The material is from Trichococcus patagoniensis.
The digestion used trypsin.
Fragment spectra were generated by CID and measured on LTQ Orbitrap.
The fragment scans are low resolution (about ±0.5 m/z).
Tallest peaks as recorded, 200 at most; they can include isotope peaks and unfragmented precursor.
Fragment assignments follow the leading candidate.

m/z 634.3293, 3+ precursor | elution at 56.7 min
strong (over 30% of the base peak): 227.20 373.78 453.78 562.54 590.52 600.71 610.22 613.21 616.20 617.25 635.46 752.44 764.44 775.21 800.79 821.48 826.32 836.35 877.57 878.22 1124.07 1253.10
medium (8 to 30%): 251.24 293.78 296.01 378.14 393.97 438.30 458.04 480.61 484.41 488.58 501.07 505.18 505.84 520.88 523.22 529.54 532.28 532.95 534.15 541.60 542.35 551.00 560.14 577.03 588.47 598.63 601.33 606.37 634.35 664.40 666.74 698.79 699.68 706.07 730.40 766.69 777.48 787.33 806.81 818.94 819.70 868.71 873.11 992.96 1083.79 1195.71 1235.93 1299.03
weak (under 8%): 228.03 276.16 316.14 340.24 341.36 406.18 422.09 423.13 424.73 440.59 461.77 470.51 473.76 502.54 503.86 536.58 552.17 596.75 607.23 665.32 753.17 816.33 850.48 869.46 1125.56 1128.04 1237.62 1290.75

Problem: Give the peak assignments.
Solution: 251.24 [b2] | 276.16 [y4²⁺] | 406.18 [y3-NH3] | 423.13 [y3] | 453.78 [b8²⁺] | 560.14 [b5-NH3] | 562.54 [b10²⁺] | 598.63 [y10²⁺] | 610.22 [b11-H2O²⁺] | 664.40 [y5] | 665.32 [y5 isotope] | 775.21 [y13²⁺] | 777.48 [y6] | 821.48 [b14²⁺] | 826.32 [y14²⁺] | 878.22 [b15²⁺] | 1195.71 [y10] | 1237.62 [b11]

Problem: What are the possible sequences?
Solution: SYTPQEISAM[Oxidation]ILQYLK
Confidence: firm

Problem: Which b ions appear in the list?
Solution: b2, b8, b10, b11, b14 and b15.

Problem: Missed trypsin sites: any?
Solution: Zero missed sites.